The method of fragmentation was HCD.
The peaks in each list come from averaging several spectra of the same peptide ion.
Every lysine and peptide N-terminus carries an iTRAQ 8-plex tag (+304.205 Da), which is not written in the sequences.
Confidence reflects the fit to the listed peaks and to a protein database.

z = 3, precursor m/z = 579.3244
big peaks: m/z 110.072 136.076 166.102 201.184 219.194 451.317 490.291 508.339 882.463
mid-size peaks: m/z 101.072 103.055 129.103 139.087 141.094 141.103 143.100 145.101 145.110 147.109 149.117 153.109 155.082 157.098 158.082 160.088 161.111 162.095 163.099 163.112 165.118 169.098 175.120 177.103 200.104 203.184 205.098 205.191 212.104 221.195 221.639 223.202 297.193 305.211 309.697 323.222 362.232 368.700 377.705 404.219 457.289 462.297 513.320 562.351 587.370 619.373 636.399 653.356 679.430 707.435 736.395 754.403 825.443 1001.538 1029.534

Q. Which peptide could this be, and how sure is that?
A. GQYTAGFAQGK
Posterior probability: 99%

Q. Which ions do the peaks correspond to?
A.
imm(Q): 101.072
imm(Y): 136.076
cleaved tag: 305.211
b1: 362.232
y1: 451.317
a2: 462.297
b2: 490.291
y2: 508.339
y3-NH3: 619.373
y3: 636.399
b3: 653.356
y4: 707.435
b4-H2O: 736.395
b4: 754.403
b5: 825.443
b6: 882.463
a7: 1001.538
b7: 1029.534

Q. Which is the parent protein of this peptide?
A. Glucose-6-phosphate 1-dehydrogenase (zwf, P0AC53), residues 286 to 296.

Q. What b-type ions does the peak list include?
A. b1, b2, b3, b4, b5, b6 and b7.

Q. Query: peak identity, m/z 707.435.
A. m/z 707.435 is due to y4, that is, the last 4 residues (AQGK), charge 1+.

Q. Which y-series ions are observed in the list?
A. y1, y2, y3 and y4.